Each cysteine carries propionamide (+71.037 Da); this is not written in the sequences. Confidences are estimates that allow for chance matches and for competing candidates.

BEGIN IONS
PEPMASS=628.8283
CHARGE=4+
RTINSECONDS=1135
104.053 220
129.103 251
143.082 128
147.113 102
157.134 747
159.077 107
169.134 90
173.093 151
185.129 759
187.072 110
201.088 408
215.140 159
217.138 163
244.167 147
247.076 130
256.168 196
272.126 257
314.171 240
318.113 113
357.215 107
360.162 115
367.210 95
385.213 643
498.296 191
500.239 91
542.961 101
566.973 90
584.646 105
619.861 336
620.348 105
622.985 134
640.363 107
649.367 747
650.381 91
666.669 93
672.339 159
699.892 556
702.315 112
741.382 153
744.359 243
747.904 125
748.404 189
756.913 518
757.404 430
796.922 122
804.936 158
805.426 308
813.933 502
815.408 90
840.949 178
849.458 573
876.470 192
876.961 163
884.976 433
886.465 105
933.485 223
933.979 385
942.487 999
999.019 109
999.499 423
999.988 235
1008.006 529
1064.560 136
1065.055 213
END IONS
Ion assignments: 147.11 (y1 +K) | 500.24 (y4 +DTH) | 649.37 (y12(2+)) | 699.89 (y13(2+) +T) | 756.91 (y14(2+) +N) | 813.93 (y15(2+) +N) | 542.96 (y15(3+)) | 849.46 (y16(2+) +A) | 884.98 (y17(2+) +A) | 1008.01 (y19(2+) +MD) | 672.34 (y19(3+)) | 1064.56 (y20(2+) +I) | 185.13 (b2 +LA) | 256.17 (b3 +A) | 385.21 (b4 +E) | 498.30 (b5 +I) | 744.36 (b7 +MD) | 815.41 (b8 +A) | 942.49 (b19(2+)) | 129.10 (y1-H2O) | 367.21 (y3-H2O) | 640.36 (y12-H2O(2+)) | 747.90 (y14-H2O(2+)) | 748.40 (y14-NH3(2+)) | 804.94 (y15-H2O(2+)) | 805.43 (y15-NH3(2+)) | 840.95 (y16-NH3(2+)) | 876.47 (y17-NH3(2+)) | 999.50 (y19-NH3(2+)) | 933.49 (b19-H2O(2+)) | 933.98 (b19-NH3(2+)) | 157.13 (a2) | 357.22 (a4) | 143.08 (int. AA) | 159.08 (int. TG) | 173.09 (int. AE-CO) | 187.07 (int. DA) | 201.09 (int. AE) | 247.08 (int. MD) | 272.13 (int. AAE) | 314.17 (int. AEI) | 318.11 (int. MDA) | 360.16 (int. IMD) | 104.05 (immonium M) | 1065.06 (y20(2+) isotope)
Likeliest peptide: LAAEIMDAANNTGGAVKKKEDTHK
How sure: 99%
PTMs: none | Calculated monoisotopic mass: 2511.2751 Da | Error: +3.6 ppm | Share of listed intensity explained: 82% | Observed mass: 2511.284 Da | Residues whose order the peaks leave open: L1-A2, M6-D7, G13-K19, D21-H23

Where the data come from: Source organism: Desulfofundulus sp. TPOSR. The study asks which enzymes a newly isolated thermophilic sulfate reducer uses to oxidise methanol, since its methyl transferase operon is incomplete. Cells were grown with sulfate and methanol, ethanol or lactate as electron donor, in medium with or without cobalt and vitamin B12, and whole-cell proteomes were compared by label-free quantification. Experimental condition: strain: TPOSR (DSM 110707); genome: GCF_011393055.1; material: cells; treatment: lactate (20 mM) as electron donor; time: mid-exponential phase. Protease: trypsin. Instrument: Orbitrap Exploris 480 (fragmentation by HCD).